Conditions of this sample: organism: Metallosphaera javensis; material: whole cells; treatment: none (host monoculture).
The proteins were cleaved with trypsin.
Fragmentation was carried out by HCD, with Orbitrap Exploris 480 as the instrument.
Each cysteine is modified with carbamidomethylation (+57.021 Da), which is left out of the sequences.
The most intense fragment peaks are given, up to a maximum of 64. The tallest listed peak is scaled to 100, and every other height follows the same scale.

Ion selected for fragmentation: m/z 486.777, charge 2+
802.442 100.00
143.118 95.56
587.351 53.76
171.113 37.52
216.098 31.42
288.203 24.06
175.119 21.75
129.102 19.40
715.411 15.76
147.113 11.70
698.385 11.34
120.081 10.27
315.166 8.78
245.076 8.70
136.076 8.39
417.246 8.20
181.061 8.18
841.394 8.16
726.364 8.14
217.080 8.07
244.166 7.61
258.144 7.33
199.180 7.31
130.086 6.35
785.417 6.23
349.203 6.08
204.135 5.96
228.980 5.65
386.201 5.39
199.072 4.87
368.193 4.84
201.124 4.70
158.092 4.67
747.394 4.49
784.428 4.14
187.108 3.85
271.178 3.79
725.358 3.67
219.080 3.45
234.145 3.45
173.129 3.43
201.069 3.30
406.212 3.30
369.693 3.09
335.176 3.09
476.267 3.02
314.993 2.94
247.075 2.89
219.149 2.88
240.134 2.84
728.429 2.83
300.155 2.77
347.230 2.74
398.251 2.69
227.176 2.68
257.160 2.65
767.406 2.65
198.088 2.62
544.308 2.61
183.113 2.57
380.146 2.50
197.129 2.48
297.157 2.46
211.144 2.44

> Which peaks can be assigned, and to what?
175.119: y1 +R; 288.203: y2 +L; 417.246: y3 +E; 587.351: y5 +VA; 715.411: y6 +Q; 802.442: y7 +S; 171.113: b2 +AV; 258.144: b3 +S; 386.201: b4 +Q; 158.092: y1-NH3; 271.178: y2-NH3; 698.385: y6-NH3; 349.203: y6-H2O++; 784.428: y7-H2O; 785.417: y7-NH3; 240.134: b3-H2O; 368.193: b4-H2O; 143.118: a2; 187.108: internal VS; 198.088: internal SQ-H2O; 216.098: internal SQ; 297.157: internal VSQ-H2O; 300.155: internal VAE; 315.166: internal VSQ

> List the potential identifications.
{"AVSQVAELR": "99%"}